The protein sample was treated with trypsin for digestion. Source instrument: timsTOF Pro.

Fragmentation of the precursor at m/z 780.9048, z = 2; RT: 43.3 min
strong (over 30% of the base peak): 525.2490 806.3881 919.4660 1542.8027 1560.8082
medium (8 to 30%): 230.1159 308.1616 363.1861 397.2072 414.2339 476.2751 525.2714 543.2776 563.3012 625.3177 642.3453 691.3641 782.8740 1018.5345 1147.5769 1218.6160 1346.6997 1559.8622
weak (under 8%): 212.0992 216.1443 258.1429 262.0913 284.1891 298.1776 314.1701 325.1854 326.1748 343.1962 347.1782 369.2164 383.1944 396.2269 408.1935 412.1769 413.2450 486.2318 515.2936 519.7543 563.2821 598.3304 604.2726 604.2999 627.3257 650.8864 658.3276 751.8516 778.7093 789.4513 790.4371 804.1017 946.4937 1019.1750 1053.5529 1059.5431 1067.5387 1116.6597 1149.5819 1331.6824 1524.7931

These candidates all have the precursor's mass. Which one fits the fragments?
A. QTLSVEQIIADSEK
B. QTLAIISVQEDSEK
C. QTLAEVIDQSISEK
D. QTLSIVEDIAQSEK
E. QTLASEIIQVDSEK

The answer is QTLAEVIDQSISEK, option C.

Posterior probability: 99%
Fragment matches: [(212.0992, "b_2-H2O"), (230.1159, "b_2"), (258.1429, "y_2-H2O"), (314.1701, "int LAE"), (325.1854, "b_3-H2O"), (326.1748, "b_3-NH3"), (343.1962, "b_3"), (363.1861, "y_3"), (396.2269, "b_4-H2O"), (397.2072, "b_4-NH3"), (414.2339, "b_4"), (476.2751, "y_4"), (525.2714, "b_5-H2O"), (543.2776, "b_5"), (563.3012, "y_5"), (625.3177, "b_6-NH3"), (642.3453, "b_6"), (691.3641, "y_6"), (806.3881, "y_7"), (919.4660, "y_8"), (1018.5345, "y_9"), (1067.5387, "b_10-H2O"), (1147.5769, "y_10"), (1218.6160, "y_11"), (1331.6824, "y_12"), (1560.8082, "precursor")]